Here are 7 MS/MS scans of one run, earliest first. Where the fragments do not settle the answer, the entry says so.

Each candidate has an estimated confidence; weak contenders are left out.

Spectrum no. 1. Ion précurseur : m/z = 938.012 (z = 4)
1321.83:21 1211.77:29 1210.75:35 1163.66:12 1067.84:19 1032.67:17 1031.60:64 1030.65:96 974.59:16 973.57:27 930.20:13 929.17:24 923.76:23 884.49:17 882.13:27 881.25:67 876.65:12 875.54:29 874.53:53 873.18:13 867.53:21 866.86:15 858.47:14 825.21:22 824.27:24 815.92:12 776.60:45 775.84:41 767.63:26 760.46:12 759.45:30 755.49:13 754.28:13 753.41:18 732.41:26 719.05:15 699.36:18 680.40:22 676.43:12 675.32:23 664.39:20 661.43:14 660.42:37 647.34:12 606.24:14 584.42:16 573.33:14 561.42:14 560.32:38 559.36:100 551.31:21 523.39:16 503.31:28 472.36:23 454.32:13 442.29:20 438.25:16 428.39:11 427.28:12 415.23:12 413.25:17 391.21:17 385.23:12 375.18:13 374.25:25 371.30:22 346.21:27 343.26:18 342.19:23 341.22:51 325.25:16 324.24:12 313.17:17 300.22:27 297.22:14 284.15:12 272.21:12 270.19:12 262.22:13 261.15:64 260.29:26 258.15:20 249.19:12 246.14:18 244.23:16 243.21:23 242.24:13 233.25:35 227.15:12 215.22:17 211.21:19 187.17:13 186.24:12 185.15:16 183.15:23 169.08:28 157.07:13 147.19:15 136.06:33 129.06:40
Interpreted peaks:
y1 147.19
y2 260.29
y3 391.21
y5 559.36
y6 660.42
y7 759.45
y8 874.53
y9 973.57
y10 1030.65
b2 242.24
b5 584.42
b6 699.36
b8 884.49
b11 1210.75
b13++ 719.05
b14++ 775.84
b16++ 881.25
b19++ 1067.84
y1-H2O 129.06
y2-NH3 243.21
y3-NH3 374.25
b3-H2O 325.25
b8-NH3 867.53
imm Y 136.06
y5 isotope 560.32
y6 isotope 661.43
y7 isotope 760.46
y8 isotope 875.54
y9 isotope 974.59
y10 isotope 1031.60
b11 isotope 1211.77
Possible sequences:
1) KITLQN(+0.98)GKLNVPENPIIPYIEGDGIGVDVTPAMLK as its M+1 isotope | 0.80
2) KITLQNGKLN(+0.98)VPENPIIPYIEGDGIGVDVTPAMLK as its M+1 isotope | 0.05
Source protein: Isocitrate dehydrogenase [NADP] (icd, P08200)
Species: Escherichia coli

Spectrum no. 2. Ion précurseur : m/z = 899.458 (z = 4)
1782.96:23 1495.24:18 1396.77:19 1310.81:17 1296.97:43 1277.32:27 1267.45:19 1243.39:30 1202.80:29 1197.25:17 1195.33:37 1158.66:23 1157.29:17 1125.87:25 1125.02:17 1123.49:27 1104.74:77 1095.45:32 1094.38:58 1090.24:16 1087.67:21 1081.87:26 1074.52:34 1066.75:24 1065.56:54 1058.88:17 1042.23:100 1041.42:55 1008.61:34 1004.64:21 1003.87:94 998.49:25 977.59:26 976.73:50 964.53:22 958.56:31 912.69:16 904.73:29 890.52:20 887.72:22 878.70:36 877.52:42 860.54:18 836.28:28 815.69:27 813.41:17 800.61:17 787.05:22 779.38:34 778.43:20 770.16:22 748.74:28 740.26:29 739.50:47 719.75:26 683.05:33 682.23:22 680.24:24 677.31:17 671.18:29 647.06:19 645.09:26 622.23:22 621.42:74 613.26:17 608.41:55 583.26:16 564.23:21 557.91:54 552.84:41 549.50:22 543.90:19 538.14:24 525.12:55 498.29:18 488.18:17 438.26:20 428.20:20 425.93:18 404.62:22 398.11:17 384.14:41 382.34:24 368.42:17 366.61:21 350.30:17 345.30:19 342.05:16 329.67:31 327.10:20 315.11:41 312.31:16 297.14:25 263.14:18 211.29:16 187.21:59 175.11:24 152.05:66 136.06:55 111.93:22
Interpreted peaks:
y1 175.11
y6 608.41
y8 778.43
y9 877.52
y10 976.73
y11 1104.74
y12++ 621.42
y13++ 671.18
y21+++ 748.74
y24++ 1296.97
y28+++ 1003.87
y29+++ 1041.42
b2 187.21
b3 315.11
b30+++ 1074.52
y9-NH3 860.54
y11-NH3 1087.67
b3-H2O 297.14
imm Y 136.06
y10 isotope 977.59
Possible sequences:
1) DAQSALTVSETTFGRDFNEALVHQVVVAYAAGAR as its M+1 isotope | 0.85
Intensity explained: 29%
Source protein: Large ribosomal subunit protein uL4 (rplD, P60725)
Species: Escherichia coli

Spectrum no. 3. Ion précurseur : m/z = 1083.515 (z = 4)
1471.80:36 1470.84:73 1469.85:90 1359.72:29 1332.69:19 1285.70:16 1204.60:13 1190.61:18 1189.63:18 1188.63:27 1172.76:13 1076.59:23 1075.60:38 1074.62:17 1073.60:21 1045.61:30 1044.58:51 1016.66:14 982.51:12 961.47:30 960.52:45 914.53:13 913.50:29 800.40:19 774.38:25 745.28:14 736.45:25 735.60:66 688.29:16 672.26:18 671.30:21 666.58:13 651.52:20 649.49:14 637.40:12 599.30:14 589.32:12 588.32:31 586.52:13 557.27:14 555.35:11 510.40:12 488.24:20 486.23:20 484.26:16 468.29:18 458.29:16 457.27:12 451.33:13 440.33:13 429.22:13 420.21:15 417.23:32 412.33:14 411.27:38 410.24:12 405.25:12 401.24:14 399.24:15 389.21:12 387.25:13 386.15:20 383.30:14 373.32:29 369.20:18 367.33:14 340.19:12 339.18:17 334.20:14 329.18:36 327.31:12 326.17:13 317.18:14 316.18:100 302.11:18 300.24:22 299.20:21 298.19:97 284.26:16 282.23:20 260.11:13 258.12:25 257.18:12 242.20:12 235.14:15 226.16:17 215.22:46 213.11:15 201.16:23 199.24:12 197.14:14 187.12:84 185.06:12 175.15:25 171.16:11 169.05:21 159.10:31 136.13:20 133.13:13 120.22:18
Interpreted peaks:
y1 175.15
y3 451.33
y3++ 226.16
y5 637.40
y6 774.38
y8 960.52
y9 1075.60
y10 1188.63
y11++ 651.52
y13 1469.85
y13++ 735.60
b2 215.22
b3 316.18
b4 429.22
b9 1016.66
b10++ 557.27
b2-H2O 197.14
b3-H2O 298.19
b4-H2O 411.27
a2 187.12
imm Y 136.13
imm W 159.10
b4-H2O isotope 412.33
y8 isotope 961.47
y9 isotope 1076.59
y10 isotope 1189.63
y13 isotope 1470.84
Possible sequences:
1) TLTIPC(+57.02)KSDPDLC(+57.02)MQLDAWDAETSIPALLN(+0.98)GEHSVLYR | 0.85
Intensity explained: 44%
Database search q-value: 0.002
Source protein: Uncharacterized protein YebV (yebV, P64503)
Species: Escherichia coli

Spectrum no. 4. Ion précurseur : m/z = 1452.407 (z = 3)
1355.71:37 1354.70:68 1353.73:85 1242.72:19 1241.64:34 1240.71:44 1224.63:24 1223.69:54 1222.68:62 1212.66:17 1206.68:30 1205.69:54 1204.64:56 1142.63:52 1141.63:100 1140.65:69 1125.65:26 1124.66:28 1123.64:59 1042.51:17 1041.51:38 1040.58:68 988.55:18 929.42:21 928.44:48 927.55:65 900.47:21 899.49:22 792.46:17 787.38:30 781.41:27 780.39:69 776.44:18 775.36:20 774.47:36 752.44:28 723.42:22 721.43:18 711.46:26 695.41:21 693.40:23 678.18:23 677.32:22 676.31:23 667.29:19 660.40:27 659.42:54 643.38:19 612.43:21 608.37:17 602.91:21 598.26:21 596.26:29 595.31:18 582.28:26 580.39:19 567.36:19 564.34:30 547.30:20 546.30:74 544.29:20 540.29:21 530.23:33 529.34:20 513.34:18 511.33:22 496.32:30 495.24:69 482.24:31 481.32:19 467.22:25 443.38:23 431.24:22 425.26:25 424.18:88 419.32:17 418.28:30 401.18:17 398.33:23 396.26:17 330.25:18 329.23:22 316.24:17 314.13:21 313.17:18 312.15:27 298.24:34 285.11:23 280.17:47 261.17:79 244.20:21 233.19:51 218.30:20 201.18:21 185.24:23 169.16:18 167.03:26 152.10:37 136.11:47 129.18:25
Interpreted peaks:
y2 218.30
y4 418.28
y5 546.30
y6 659.42
y7 774.47
y11 1204.64
y11++ 602.91
y22++ 1140.65
b5 544.29
b6 643.38
b7 780.39
b8 927.55
b9 1040.58
b10 1141.63
b11 1240.71
b12 1353.73
y1-H2O 129.18
y3-H2O 329.23
y5-NH3 529.34
a3 316.24
a7 752.44
a8 899.49
a11 1212.66
a2 or y2-NH3 201.18
imm Y 136.11
y5 isotope 547.30
y6 isotope 660.40
y7 isotope 775.36
b7 isotope 781.41
b8 isotope 928.44
b9 isotope 1041.51
b10 isotope 1142.63
y11 isotope 1205.69
b11 isotope 1241.64
b12 isotope 1354.70
Possible sequences:
1) IDDAEVHFLTVIPSLPYYASLGLAYSAELPAM(+15.99)DDLKAEAK as its M+2 isotope | 0.90
Intensity explained: 44%
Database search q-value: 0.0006
Source protein: Universal stress protein F (uspF, P0A4P7)
Species: Escherichia coli

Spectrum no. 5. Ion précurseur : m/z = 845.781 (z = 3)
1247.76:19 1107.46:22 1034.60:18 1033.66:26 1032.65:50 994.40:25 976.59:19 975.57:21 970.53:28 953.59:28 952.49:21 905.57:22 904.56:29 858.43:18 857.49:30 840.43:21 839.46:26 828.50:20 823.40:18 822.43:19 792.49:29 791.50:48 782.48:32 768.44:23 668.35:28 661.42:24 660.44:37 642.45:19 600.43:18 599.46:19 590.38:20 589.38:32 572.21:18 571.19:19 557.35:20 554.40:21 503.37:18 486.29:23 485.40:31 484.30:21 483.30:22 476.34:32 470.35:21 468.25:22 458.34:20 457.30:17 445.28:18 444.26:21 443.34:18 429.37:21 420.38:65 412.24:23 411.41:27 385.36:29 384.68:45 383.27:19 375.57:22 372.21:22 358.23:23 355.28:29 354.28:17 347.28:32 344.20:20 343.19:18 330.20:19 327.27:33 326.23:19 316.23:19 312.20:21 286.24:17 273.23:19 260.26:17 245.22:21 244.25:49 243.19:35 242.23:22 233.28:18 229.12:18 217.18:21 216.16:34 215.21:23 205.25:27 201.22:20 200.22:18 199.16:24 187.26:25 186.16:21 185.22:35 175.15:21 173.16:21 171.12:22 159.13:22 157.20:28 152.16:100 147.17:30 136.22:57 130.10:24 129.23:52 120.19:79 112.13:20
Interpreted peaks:
y1 147.17
y2 260.26
y3 347.28
y4 476.34
y5 589.38
y6 660.44
y7 791.50
y8 904.56
y9 975.57
y10 1032.65
y12 1247.76
b2 216.16
b3 273.23
b4 372.21
b10 857.49
b11 970.53
y1-H2O 129.23
y2-H2O 242.23
y2-NH3 243.19
y4-H2O 458.34
y6-H2O 642.45
b2-NH3 199.16
b4-H2O 354.28
b6-NH3 483.30
b8-NH3 668.35
b9-H2O 768.44
b5 or b10++ 429.37
imm F 120.19
y7 isotope 792.49
b10 isotope 858.43
y10 isotope 1033.66
Possible sequences:
1) QSGVGANATALIGFSQGAIMALESIK as its M+1 isotope | 0.99
Intensity explained: 35%
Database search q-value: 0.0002

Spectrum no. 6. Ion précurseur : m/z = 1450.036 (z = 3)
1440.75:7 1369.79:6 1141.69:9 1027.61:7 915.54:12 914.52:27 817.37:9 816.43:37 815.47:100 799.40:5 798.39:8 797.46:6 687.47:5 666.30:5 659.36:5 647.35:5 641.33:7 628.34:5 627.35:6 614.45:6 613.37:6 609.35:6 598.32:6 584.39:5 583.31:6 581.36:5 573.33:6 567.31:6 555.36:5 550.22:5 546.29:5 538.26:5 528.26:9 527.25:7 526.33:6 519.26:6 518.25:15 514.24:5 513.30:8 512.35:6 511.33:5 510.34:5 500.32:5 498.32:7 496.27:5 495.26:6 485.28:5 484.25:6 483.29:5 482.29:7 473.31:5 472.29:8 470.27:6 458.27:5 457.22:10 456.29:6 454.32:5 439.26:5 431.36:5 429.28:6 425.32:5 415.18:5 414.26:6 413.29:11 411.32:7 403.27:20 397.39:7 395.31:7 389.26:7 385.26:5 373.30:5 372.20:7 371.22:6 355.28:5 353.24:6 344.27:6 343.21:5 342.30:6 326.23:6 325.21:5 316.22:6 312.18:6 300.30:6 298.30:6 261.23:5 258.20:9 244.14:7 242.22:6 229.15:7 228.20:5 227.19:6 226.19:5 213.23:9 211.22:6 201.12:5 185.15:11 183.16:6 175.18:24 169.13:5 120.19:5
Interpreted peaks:
y1 175.18
y3 403.27
y4 518.25
y5 647.35
y7 815.47
y8 914.52
y9 1027.61
y10 1141.69
y12 1369.79
y13 1440.75
b2 213.23
b3 342.30
b4 457.22
b6 659.36
y3-H2O 385.26
y4-H2O 500.32
y7-H2O 797.46
y7-NH3 798.39
b4-H2O 439.26
b6-H2O 641.33
a2 185.15
imm F 120.19
y4 isotope 519.26
y7-NH3 isotope 799.40
y7 isotope 816.43
y8 isotope 915.54
Possible sequences:
1) IVEDMASGLSHYLADQGFDSLQEMVGLANNNIVPAEDLDR as its M+1 isotope | 0.85
Intensity explained: 45%
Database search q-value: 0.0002
Source protein: NAD-dependent dihydropyrimidine dehydrogenase subunit PreA (preA, Q8X643)
Species: Escherichia coli

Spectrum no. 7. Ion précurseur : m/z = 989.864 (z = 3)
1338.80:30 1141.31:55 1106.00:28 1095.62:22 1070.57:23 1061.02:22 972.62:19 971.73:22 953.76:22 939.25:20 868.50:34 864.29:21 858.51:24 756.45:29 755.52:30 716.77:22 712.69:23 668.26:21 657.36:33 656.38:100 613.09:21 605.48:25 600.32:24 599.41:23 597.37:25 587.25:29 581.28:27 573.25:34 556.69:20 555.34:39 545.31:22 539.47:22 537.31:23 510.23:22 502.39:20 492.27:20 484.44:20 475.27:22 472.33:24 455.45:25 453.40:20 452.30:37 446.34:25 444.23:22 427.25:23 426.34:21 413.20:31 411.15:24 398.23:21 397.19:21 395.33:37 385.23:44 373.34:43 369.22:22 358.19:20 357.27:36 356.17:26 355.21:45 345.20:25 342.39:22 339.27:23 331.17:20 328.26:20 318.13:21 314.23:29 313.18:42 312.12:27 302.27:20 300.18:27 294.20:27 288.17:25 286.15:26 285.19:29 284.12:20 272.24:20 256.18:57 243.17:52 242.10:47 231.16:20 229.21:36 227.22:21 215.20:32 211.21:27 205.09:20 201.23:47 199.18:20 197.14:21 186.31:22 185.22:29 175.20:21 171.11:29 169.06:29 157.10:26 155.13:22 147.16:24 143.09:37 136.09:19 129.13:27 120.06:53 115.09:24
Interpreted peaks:
y1 147.16
y2 294.20
y3 395.33
y4 452.30
y5 599.41
y5++ 300.18
y6 656.38
y7 755.52
y8 868.50
y10 1095.62
y13 1338.80
y22++ 1141.31
b2 143.09
b3 256.18
b4 385.23
b5 472.33
b6 573.25
y1-H2O 129.13
b6-H2O 555.34
a2 115.09
a4 357.27
a5 444.23
a6 545.31
imm F 120.06
y6 isotope 657.36
Possible sequences:
1) AALESTLAAITESLKEGDAVQLVGFGTFK as its M+1 isotope | 0.90
Intensity explained: 32%
Source protein: DNA-binding protein HU-alpha (hupA, P0ACF2)
Species: Escherichia coli

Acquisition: The sample analysed here came from Escherichia coli. The sample: material: cell pellet; medium: Mueller-Hinton II broth; time: overnight culture. The protease here was trypsin. The mass spectrometer used was Orbitrap Fusion Lumos, with HCD as the fragmentation method. Low-resolution MS/MS; allow 0.5 m/z on fragment masses.